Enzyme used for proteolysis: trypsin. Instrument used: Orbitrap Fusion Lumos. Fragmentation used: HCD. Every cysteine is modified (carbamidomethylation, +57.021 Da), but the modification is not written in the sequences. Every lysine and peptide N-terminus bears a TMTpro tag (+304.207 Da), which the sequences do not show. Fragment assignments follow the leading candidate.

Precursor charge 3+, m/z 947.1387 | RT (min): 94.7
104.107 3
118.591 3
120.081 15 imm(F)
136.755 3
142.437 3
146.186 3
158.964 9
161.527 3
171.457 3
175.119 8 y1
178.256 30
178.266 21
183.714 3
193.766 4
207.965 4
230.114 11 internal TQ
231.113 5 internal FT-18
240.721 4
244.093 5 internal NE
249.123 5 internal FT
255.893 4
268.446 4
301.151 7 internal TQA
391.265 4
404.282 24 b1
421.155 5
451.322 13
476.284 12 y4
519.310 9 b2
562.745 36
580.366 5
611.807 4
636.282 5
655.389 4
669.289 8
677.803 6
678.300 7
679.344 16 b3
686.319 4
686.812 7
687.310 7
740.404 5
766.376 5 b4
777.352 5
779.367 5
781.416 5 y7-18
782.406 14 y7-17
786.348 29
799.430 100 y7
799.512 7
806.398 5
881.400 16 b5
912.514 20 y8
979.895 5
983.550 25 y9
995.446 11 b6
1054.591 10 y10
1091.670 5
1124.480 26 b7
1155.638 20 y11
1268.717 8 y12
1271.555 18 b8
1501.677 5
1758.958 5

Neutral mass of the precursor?
The neutral mass is 2838.394 Da, from (m/z − 1.00728) × 3.

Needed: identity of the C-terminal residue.
Arginine (R).

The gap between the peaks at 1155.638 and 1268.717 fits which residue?
They sit 113.079 apart, and that matches leucine or isoleucine (L/I) (residue mass 113.084).

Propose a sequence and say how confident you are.
VN(+0.98)CSDNEFTQALTAAIPPESLTR (prob. 99%)

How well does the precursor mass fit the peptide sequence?
Compared with the calculated m/z (947.1416), the error amounts to -3.1 ppm.